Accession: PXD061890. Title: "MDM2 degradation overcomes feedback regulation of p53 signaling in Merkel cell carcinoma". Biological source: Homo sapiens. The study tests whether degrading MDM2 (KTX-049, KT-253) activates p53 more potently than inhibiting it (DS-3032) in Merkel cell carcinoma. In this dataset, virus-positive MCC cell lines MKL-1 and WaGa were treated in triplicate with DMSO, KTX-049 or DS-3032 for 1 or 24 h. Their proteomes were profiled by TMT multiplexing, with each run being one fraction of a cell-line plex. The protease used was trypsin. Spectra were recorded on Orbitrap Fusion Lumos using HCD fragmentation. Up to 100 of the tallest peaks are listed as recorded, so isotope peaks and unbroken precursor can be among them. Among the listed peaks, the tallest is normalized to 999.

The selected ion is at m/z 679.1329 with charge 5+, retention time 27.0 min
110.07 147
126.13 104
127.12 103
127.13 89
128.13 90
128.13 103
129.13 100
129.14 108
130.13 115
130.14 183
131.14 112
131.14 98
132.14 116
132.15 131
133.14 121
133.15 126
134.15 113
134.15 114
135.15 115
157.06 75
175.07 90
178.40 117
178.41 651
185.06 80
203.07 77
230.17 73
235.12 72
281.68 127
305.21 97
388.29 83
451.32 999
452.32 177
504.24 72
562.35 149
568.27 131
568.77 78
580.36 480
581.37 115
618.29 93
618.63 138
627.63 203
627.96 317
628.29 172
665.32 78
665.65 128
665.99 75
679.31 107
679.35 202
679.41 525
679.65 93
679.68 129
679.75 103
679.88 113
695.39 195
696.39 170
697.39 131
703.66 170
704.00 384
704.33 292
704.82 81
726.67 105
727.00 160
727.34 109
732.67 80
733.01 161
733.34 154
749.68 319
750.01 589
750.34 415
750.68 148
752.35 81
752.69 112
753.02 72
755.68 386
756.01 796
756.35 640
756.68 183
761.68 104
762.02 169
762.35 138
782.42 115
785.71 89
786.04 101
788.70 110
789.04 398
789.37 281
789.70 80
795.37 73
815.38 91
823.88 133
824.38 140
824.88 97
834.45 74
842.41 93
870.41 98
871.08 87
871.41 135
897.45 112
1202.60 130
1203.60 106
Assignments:
451.32 → y1
580.36 → y2
695.39 → y3
782.42 → y4
897.45 → y5
870.41 → b5
504.24 → b6++
568.27 → b7++
823.88 → b11++
627.63 → b13+++
665.32 → b14+++
703.66 → b15+++
732.67 → b16+++
761.68 → b17+++
562.35 → y2-H2O
281.68 → y2-H2O++
842.41 → a5
110.07 → H immonium
305.21 → tag ion
126.13 → tag reporter
127.12 → tag reporter
127.13 → tag reporter
128.13 → tag reporter
128.13 → tag reporter
129.13 → tag reporter
129.14 → tag reporter
130.13 → tag reporter
130.14 → tag reporter
131.14 → tag reporter
131.14 → tag reporter
132.14 → tag reporter
132.15 → tag reporter
133.14 → tag reporter
133.15 → tag reporter
134.15 → tag reporter
134.15 → tag reporter
135.15 → tag reporter
452.32 → y1 isotope
568.77 → b7++ isotope
581.37 → y2 isotope
627.96 → b13+++ isotope
628.29 → b13+++ 2nd isotope
665.65 → b14+++ isotope
665.99 → b14+++ 2nd isotope
696.39 → y3 isotope
697.39 → y3 2nd isotope
704.00 → b15+++ isotope
704.33 → b15+++ 2nd isotope
733.01 → b16+++ isotope
733.34 → b16+++ 2nd isotope
762.02 → b17+++ isotope
762.35 → b17+++ 2nd isotope
824.38 → b11++ isotope
824.88 → b11++ 2nd isotope
What it could be:
- (+304.21)-C(+57.02)GQGYHQLC(+57.02)HTPHIDSSVIDSDEK(+304.21) [99%]
Modified residues: a TMTpro tag on the N-terminus, carbamidomethylation on C1, carbamidomethylation on C9 and a TMTpro tag on K24
Elemental formula: C131[13C]14H225N37[15N]4O48S2
Mass error: +1.9 ppm
Matched intensity: 49%
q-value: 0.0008
Source protein: Metal-response element-binding transcription factor 2 (MTF2, Q9Y483)
Protein positions: 125-148
Protein's organism: Homo sapiens
Residues whose order the peaks leave open: C1-Y5, L8-T11, P12-H13, V18-I19